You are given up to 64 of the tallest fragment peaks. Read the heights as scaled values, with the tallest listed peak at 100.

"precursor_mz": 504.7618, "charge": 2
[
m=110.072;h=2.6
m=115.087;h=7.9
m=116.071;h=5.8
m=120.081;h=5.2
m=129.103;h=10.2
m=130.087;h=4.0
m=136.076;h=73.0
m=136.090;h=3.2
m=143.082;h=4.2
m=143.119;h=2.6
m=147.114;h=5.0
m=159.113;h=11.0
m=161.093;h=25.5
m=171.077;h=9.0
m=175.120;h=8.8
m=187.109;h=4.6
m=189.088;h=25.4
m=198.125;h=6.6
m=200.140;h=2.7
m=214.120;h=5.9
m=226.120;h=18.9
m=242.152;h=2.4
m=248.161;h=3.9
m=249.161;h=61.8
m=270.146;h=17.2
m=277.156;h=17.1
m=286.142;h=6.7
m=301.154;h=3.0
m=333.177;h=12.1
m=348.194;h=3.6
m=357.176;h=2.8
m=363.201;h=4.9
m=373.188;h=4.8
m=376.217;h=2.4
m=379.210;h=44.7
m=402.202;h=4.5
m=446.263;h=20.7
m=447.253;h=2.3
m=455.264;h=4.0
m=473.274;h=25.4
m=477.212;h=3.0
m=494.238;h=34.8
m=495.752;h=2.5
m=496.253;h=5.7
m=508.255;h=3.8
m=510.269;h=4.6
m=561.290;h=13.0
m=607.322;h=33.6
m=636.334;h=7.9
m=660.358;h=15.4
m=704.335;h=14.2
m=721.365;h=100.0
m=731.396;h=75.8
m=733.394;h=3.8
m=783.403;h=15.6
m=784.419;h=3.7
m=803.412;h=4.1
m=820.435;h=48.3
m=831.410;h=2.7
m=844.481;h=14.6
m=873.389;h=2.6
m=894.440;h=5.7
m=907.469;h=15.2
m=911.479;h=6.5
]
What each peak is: 175.120 = y1 +R, 379.210 = y3 +GF, 494.238 = y4 +D, 607.322 = y5 +L, 721.365 = y6 +N, 820.435 = y7 +V, 907.469 = y8 +S, 189.088 = b2 +TS, 402.202 = b4 +VN, 477.212 = y4-NH3, 704.335 = y6-NH3, 803.412 = y7-NH3, 171.077 = b2-H2O, 270.146 = b3-H2O, 161.093 = a2, 495.752 = parent-H2O(2+), 496.253 = parent-NH3(2+), 159.113 = internal-SV-CO, 187.109 = internal-SV, 214.120 = internal-VN, 286.142 = internal-LDG, 301.154 = internal-SVN, 120.081 = imm. F
Candidate peptides:
* TSVNLDGFR - 99%
Mass error: +5.4 ppm | Matched intensity: 47% | Backbone bonds with an ion: 7 of 8 | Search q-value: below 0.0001 | Protein: Trigger factor (tig, Q72CE9) | Organism: Nitratidesulfovibrio vulgaris | Order not shown by the fragments: G7-F8
Likely also present: YLAVDLGEK/2 at m/z 504.28, with 147.114 = y1, 277.156 = b2, 333.177 = y3, 348.194 = b3, 446.263 = y4, 561.290 = y5, 660.358 = y6, 731.396 = y7, 844.481 = y8

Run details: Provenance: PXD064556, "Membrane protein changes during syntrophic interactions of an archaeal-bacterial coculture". Species in the dataset: Nitratidesulfovibrio vulgaris str. Hildenborough and Methanococcus maripaludis S2. Proteins were proteolysed with trypsin. Fragmentation: HCD; instrument: Orbitrap Exploris 480.